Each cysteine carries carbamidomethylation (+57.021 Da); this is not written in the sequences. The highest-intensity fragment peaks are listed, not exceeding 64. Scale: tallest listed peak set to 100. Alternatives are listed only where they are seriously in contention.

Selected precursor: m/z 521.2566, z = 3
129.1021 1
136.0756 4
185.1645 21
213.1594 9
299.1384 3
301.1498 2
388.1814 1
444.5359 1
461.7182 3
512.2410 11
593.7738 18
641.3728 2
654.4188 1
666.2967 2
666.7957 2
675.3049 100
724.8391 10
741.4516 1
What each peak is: immonium Y 136.0756, a2 185.1645, b2 213.1594, y7++ 461.7182, y8++ 512.2410, y9++ 593.7738, y10-H2O++ 666.2967, y10-NH3++ 666.7957, y10++ 675.3049, y11++ 724.8391
Candidate sequences:
  LVYYTGCTWRSR 0.90
Calculated mass: 1560.7507 Da
Share of listed intensity explained: 93%
Neutral mass: 1560.748 Da
Stretches of unproven order: G6-R12

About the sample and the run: Conditions of this sample: run type: standard. Fragmentation type: HCD. The sample consists of synthetic peptides.